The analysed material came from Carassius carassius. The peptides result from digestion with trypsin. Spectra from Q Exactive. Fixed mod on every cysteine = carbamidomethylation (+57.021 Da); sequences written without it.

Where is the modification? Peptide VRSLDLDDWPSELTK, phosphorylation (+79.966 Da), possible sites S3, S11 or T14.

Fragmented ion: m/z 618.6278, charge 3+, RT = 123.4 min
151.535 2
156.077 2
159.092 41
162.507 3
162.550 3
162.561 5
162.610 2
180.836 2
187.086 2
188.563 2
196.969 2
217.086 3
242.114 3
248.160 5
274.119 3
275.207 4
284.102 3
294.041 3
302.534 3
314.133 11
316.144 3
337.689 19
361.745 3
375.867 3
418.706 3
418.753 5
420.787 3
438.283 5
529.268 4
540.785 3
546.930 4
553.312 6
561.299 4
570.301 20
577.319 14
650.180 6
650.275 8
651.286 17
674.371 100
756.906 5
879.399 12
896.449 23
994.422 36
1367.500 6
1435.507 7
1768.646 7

The modification lies on S3, hence VRS[Phospho]LDLDDWPSELTK. Ion(s) y6++ at 337.689, y6+ at 674.371 and b8+ at 994.422: match for S3, no match for S11. The assignment to S3 agrees with y6++ at 337.689, y6+ at 674.371 and b8+ at 994.422, while the assignment to T14 does not.

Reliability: 99%
Peak assignments:
  248.16 y2+
  577.32 y5+
  674.37 y6+
  337.69 y6++
  651.29 b5+
  879.40 b7+
  994.42 b8+
  438.28 b4-H3PO4+
  553.31 b5-H3PO4+
  896.45 b8-H3PO4+
  314.13 int PSE
  159.09 imm(W)